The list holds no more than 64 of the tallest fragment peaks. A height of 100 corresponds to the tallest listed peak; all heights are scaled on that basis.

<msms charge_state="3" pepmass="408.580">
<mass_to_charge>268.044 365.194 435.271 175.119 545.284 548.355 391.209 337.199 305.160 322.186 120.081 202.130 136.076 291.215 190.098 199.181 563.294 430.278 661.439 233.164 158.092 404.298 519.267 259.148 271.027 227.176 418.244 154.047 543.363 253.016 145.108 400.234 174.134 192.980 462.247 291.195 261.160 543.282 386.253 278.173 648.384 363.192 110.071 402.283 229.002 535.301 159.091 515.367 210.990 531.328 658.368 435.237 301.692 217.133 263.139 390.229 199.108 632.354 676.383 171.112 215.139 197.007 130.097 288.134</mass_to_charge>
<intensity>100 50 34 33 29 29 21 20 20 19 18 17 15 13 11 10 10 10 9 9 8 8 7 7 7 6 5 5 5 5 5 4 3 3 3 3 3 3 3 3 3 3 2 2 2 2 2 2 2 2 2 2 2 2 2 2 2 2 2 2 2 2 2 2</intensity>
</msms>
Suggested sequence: (+144.10)-GYPTLLLFR
ID confidence: 99%
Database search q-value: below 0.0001
Source protein: Thioredoxin domain-containing protein 5 (Txndc5, Q91W90)
Order not fixed by the main ion series: none
Peak labels: b2 = 365.19 | y3 = 435.27 | y1 = 175.12 | b4-H2O = 545.28 | y4 = 548.36 | a2 = 337.20 | y2-NH3 = 305.16 | y2 = 322.19 | imm F = 120.08 | b1 = 202.13 | imm Y = 136.08 | internal-LL-CO = 199.18 | b4 = 563.29 | y7^2 = 430.28 | y5 = 661.44 | internal-LF-CO = 233.16 | y1-NH3 = 158.09 | internal-LL = 227.18 | y3-NH3 = 418.24 | whole tag = 145.11 | a1 = 174.13 | b3 = 462.25 | internal-LF = 261.16 | a5 = 648.38 | a4 = 535.30 | y4-NH3 = 531.33 | b5-H2O = 658.37 | internal-PT = 199.11 | b5 = 676.38 | internal-PT-CO = 171.11 | internal-TL = 215.14

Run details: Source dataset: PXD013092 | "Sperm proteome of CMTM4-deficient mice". Species of origin: Mus musculus. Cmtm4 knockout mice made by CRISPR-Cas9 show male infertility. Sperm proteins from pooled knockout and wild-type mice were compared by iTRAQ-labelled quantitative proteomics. The sample: material: sperm; itraq mix: Cmtm4 knockout and wild type. Proteins were subjected to digestion with trypsin. The mass spectrometer used for acquisition was Q Exactive.